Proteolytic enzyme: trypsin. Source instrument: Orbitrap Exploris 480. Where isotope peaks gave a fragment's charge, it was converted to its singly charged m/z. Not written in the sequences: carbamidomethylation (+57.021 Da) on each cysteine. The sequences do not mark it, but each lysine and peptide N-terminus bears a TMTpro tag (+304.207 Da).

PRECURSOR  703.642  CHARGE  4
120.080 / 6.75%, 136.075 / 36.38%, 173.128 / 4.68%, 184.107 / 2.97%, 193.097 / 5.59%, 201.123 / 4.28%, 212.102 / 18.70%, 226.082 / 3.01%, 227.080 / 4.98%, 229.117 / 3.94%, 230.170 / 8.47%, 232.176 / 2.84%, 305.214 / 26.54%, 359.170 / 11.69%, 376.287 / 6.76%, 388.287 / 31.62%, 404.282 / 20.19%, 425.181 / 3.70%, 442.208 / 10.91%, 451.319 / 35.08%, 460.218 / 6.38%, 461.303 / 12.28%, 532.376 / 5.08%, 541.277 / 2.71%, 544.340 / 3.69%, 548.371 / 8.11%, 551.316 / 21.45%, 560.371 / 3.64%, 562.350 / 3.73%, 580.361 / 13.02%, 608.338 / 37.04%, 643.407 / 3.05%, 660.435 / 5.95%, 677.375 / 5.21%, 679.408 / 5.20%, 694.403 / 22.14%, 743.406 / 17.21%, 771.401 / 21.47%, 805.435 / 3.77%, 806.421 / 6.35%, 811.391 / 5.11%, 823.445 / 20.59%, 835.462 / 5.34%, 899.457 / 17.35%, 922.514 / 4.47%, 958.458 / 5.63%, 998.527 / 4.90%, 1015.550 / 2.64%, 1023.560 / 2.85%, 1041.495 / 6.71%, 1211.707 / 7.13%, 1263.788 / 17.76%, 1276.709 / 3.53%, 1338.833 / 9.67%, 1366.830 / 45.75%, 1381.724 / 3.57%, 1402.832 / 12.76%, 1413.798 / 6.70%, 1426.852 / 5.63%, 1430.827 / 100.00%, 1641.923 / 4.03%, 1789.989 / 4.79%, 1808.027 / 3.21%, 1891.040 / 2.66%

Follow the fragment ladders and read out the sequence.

The neutral mass calculated from the precursor m/z 703.642 and charge 4+ is 2810.539 Da.

y series from the C-terminal end, starting value H2O + H+ (19.018):
y1 451.319: +432.301 = K(+304.21)
y2 580.361: +129.042 = E
y3 694.403: +114.042 = N
y4 823.445: +129.042 = E
y5 922.514: +99.069 = V
y6 1023.560: +101.046 = T
y 1381.724: +358.164 = a stretch of undetermined residues
From the last y ion to the intact peptide (MH+): 1429.82 = a stretch of undetermined residues

b ions: N-terminus first, starting mass one proton (1.007):
b1 404.282: +403.275 = V with the terminal +304.21
b2 551.316: +147.034 = M(+15.99)
b3 608.338: +57.022 = G
b4 771.401: +163.063 = Y
b5 899.457: +128.056 = Q
b6 998.527: +99.070 = V
b7 1430.827: +432.300 = K(+304.21)
b9 1641.923: +211.096 = a gap that may be N + P (this step gives no order)

b 1641.923 plus y 1023.560 differs from the neutral mass plus two protons by 147.07 = F

Together the steps give VM(ox)GYQVK<211.096>FTVENEK, with each open stretch written as its mass.

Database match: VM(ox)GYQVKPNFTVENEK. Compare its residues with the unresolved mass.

PN weighs 211.096, for the gap of 211.096.
Its calculated mass is 2810.546 Da, and the precursor gives 2810.539.

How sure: confident
Explained peaks: 120.080 Imm-F | 136.075 Imm-Y | 173.128 internal TV-28 | 184.107 internal PN-28 | 201.123 internal TV | 212.102 internal PN | 229.117 internal VE | 305.214 whole tag | 359.170 internal PNF | 376.287 a(1) | 404.282 b(1) | 451.319 y(1) | 460.218 internal PNFT | 532.376 internal VK | 544.340 b(3)-64 | 551.316 b(2) | 562.350 y(2)-18 | 580.361 y(2) | 608.338 b(3) | 660.435 internal QVK | 677.375 y(3)-17 | 694.403 y(3) | 743.406 a(4) | 771.401 b(4) | 805.435 y(4)-18 | 806.421 y(4)-17 | 823.445 y(4) | 835.462 b(5)-64 | 899.457 b(5) | 922.514 y(5) | 998.527 b(6) | 1023.560 y(6) | 1366.830 b(7)-64 | 1381.724 y(9) | 1402.832 a(7) | 1413.798 b(7)-17 | 1430.827 b(7) | 1641.923 b(9)